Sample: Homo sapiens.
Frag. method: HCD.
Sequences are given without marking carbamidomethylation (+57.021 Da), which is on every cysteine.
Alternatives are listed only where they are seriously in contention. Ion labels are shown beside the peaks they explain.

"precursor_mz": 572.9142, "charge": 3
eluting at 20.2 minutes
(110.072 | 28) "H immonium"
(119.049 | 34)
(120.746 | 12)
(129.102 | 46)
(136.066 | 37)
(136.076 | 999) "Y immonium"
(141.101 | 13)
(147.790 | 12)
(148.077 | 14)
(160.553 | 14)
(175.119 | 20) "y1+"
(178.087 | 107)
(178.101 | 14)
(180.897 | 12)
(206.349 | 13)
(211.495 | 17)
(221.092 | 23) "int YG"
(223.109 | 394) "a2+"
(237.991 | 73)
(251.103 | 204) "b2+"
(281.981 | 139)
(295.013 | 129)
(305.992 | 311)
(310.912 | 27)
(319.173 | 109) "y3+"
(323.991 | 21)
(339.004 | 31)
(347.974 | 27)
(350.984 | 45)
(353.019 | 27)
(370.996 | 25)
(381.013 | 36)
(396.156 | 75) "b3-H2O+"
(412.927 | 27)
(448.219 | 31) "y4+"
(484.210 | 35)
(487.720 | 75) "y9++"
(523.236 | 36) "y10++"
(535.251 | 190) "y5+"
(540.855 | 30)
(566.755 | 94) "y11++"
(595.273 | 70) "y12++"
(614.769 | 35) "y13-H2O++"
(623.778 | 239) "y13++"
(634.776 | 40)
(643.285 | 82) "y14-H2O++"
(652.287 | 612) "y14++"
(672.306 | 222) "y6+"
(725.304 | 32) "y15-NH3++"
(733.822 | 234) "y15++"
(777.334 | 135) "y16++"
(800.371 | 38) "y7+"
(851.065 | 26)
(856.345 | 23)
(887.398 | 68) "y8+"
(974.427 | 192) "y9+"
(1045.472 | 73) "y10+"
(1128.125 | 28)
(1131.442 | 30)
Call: YSYGGGSASSQHSEGSR (very high, 99%)
Modified residues: none; Calculated monoisotopic mass: 1715.7136 Da; Residues the ladder does not order: G15-S16